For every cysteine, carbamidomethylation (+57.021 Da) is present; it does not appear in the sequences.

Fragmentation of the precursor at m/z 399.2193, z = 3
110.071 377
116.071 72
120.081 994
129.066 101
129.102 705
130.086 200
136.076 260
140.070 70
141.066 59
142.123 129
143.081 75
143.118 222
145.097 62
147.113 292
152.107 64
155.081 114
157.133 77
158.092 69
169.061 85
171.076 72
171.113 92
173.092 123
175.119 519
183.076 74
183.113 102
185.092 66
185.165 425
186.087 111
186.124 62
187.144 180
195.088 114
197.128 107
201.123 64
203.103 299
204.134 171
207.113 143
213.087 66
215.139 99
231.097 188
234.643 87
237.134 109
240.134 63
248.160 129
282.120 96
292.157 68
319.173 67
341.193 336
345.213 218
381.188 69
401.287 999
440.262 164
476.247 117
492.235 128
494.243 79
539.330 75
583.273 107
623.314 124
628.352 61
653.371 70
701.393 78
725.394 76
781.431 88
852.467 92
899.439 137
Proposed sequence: LTEAGANVVHGK
Estimated confidence: 99%
Modified residues: none; Chemical formula: C51H86N16O17; Calculated monoisotopic mass: 1194.6357 Da; Error: +0.3 ppm; Share of listed intensity explained: 28%; Residues the ladder does not order: L1-T2, G5-A6
Peaks accounted for: y(1)+ (147.113) | y(2)+ (204.134) | y(3)+ (341.193) | y(4)+ (440.262) | y(5)+ (539.330) | y(6)+ (653.371) | y(8)+ (781.431) | y(9)+ (852.467) | b(2)+ (215.139) | y(1)-H2O+ (129.102) | y(1)-NH3+ (130.086) | y(2)-H2O+ (186.124) | b(2)-H2O+ (197.128) | a(2)+ (187.144) | imm H (110.071)

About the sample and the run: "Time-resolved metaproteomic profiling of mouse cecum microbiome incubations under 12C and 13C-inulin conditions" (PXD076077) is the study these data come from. The proteins were cleaved with trypsin. The spectra come from Orbitrap Fusion, and fragmentation was by HCD.